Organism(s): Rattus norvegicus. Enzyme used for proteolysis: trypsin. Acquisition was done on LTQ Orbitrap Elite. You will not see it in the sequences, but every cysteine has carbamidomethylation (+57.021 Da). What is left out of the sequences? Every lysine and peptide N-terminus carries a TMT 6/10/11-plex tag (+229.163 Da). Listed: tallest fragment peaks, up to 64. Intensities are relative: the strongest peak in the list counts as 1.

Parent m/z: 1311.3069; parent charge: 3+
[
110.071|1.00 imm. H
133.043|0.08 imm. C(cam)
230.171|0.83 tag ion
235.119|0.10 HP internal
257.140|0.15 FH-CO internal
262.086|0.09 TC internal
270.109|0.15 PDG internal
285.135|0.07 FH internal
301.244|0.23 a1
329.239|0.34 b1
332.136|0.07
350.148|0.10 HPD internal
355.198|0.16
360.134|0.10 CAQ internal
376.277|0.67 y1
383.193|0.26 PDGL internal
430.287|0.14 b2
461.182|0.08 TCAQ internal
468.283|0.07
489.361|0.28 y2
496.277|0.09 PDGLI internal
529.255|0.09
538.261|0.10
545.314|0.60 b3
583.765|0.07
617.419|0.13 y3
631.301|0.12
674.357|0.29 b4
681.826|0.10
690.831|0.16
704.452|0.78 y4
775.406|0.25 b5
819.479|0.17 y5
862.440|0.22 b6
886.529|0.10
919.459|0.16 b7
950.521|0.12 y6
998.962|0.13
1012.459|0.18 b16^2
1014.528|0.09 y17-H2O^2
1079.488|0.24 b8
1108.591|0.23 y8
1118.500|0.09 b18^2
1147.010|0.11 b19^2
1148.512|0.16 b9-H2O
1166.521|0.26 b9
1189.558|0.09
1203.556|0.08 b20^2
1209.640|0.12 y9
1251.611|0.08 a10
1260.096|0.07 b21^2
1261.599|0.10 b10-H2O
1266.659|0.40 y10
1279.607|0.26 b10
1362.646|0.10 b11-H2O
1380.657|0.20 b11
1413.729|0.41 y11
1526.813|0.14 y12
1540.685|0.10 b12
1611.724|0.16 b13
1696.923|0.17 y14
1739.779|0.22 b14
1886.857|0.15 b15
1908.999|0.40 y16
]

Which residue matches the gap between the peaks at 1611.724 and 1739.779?
Gap 128.055: glutamine (Q), residue mass 128.059.

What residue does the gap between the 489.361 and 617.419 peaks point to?
That is a gap of 128.058, so it matches glutamine (Q) (residue mass 128.059).

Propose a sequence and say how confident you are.
1. VTDETSGCSLTCAQFHPDGLIFGTGTMDSQIK (0.99)

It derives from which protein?
Pre-mRNA-processing factor 19 (Prpf19, Q9JMJ4), residues 344 to 375.